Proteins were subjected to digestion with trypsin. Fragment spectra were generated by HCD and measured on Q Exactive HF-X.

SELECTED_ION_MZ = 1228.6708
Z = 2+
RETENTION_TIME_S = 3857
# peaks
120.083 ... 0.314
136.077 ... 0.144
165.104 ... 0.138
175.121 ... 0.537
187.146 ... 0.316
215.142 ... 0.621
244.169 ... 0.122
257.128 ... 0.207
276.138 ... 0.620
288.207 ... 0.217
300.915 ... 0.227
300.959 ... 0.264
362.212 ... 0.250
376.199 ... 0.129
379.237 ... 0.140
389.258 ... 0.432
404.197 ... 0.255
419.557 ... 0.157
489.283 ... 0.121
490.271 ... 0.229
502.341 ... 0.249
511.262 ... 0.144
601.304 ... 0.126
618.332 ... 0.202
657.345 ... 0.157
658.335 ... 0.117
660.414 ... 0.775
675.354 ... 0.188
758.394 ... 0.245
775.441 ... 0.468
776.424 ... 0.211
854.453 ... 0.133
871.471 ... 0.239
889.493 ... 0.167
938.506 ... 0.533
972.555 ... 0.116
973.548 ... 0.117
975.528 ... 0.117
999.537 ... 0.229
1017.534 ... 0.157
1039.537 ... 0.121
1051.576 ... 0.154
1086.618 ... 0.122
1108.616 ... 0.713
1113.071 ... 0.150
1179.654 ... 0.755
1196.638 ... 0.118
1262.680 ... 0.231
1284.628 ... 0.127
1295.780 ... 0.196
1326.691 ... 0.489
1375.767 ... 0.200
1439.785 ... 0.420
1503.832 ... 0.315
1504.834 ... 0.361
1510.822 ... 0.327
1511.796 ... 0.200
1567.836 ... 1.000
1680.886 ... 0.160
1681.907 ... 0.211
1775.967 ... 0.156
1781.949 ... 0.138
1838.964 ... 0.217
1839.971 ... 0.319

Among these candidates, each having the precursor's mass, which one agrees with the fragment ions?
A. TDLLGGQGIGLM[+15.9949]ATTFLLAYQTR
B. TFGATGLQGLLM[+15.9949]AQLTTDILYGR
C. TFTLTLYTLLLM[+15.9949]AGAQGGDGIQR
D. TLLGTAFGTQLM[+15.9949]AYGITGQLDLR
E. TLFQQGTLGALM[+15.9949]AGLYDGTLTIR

Option E: TLFQQGTLGALM[+15.9949]AGLYDGTLTIR.

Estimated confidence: probable
Fragment assignments: immonium F (120.083); immonium Y (136.077); y1 (175.121); a2 (187.146); b2 (215.142); internal QQ (257.128); internal FQ (276.138); y2 (288.207); b3 (362.212); y3 (389.258); internal FQQ (404.197); b4 (490.271); y4 (502.341); b5-NH3 (601.304); b5 (618.332); b6-H2O (657.345); b6-NH3 (658.335); y6 (660.414); b6 (675.354); b7-H2O (758.394); y7 (775.441); b8-H2O (871.471); b8 (889.493); y8 (938.506); b10-H2O (999.537); y20-NH3++ (1039.537); y10 (1108.616); y21-NH3++ (1113.071); y11 (1179.654); y12 (1326.691); y13-CH4SO (1375.767); y13 (1439.785); y15-CH4SO (1503.832); y15-CH4SO M+1 (1504.834); y14 (1510.822); y15 (1567.836)